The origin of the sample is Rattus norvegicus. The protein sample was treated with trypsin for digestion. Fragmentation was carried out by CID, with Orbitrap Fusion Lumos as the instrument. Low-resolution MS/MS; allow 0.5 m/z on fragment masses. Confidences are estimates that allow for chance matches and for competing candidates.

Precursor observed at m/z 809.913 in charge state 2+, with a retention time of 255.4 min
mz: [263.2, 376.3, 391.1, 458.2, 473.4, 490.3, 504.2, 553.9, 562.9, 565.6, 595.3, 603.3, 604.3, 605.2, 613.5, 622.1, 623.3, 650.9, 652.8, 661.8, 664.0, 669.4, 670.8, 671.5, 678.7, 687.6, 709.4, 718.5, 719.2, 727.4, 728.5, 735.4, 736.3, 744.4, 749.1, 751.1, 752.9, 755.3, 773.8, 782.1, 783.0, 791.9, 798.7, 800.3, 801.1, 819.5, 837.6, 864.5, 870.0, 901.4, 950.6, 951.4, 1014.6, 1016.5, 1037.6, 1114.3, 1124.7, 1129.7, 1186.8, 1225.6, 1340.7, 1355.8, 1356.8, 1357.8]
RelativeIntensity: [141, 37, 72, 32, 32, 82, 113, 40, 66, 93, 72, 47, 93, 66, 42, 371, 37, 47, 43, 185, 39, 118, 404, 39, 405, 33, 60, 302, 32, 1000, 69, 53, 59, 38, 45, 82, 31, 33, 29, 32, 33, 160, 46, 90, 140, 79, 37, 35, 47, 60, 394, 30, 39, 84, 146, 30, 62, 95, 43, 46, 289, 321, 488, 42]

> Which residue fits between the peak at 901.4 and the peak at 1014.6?
The spacing comes out at 113.2. That corresponds to leucine or isoleucine (L/I), residue mass 113.1.

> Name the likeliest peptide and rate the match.
[TMT6plex]-LDFLTMSSTDLF (prob. 99%)

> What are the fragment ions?
376.3 = y3-H2O, 669.4 = y6, 718.5 = b4, 800.3 = y7, 801.1 = precursor-H2O++, 819.5 = b5, 901.4 = y8, 950.6 = b6, 951.4 = b6 isotope, 1014.6 = y9, 1037.6 = b7, 1124.7 = b8, 1225.6 = b9, 1340.7 = b10

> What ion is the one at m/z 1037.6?
The peak at m/z 1037.6 comes from b7, that is, the first 7 residues (LDFLTMS), charge 1+.

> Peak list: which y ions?
y6, y7, y8 and y9.

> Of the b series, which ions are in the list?
b4, b5, b6, b7, b8, b9 and b10.